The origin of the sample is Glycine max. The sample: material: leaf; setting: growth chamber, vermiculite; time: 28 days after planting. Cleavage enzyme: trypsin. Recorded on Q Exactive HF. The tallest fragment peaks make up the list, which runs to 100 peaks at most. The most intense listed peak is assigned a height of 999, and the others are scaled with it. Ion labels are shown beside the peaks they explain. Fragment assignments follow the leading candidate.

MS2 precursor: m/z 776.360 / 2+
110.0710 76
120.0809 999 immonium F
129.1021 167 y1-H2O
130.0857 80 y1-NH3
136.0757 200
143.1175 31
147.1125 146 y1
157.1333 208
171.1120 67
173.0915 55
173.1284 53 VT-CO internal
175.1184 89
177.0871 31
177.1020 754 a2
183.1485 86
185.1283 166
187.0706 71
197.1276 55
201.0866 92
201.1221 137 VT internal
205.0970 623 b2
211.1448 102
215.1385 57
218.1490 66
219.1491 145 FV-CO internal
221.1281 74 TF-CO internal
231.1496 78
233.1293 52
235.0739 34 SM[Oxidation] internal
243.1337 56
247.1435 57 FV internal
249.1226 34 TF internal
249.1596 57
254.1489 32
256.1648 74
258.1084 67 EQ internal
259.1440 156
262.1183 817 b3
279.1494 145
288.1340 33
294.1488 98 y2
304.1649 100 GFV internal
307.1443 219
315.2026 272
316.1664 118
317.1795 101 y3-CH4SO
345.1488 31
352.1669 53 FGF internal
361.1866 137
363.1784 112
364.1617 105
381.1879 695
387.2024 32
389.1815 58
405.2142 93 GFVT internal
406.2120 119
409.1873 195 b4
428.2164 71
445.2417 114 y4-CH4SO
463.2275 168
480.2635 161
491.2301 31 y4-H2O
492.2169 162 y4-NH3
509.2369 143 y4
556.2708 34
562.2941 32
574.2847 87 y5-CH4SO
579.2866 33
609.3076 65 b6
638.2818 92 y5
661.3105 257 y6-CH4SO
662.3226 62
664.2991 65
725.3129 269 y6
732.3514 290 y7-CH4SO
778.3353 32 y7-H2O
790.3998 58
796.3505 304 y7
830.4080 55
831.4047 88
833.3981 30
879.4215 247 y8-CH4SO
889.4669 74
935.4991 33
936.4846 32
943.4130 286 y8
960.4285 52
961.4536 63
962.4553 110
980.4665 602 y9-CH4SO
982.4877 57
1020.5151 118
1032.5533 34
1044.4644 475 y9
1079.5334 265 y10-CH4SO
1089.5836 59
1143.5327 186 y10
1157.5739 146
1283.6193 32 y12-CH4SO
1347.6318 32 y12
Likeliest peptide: GFGFVTFASEQSM[Oxidation]K
Confidence in the match: 0.99
PTMs: oxidation on M13
Formula: C70H102N16O22S
Calculated monoisotopic mass: 1550.7075 Da
Explained intensity: 61%
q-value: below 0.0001
Measured neutral mass: 1550.705 Da
Order not fixed by the main ion series: G1-F2, Q11-S12